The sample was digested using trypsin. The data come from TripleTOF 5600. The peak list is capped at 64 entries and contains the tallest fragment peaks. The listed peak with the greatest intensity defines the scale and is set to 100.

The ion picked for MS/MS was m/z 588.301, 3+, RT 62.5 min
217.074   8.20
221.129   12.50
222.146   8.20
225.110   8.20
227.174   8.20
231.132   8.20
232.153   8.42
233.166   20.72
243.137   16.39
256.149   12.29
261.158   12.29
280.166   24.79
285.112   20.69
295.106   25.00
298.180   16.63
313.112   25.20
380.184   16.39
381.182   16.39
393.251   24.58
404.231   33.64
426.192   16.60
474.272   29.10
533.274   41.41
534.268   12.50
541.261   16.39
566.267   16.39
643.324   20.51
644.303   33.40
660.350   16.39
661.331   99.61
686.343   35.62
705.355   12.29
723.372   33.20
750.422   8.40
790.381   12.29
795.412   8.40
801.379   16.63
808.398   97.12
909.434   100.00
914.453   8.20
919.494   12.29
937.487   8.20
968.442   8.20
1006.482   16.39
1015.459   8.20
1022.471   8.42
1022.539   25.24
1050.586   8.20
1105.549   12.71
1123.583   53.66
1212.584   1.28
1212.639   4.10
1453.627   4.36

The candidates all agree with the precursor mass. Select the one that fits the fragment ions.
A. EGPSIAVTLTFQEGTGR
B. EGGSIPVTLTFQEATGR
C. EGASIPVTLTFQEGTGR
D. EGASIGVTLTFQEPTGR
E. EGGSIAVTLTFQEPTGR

The peptide is EGGSIPVTLTFQEATGR (B). The matched b and y ions number 0 for A, 9 for B, 0 for C, 0 for D and 1 for E.

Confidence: 0.99
Annotation:
280.166 → internal-SIP-H2O
298.180 → internal-SIP
313.112 → b4-H2O
404.231 → y4
426.192 → b5-H2O
533.274 → y5
541.261 → b6
643.324 → y6-H2O
644.303 → y6-NH3
660.350 → y12++
661.331 → y6
723.372 → b8-H2O
790.381 → y7-H2O
808.398 → y7
909.434 → y8
937.487 → b10-H2O
1022.539 → y9
1105.549 → y10-H2O
1123.583 → y10
1212.639 → b12-H2O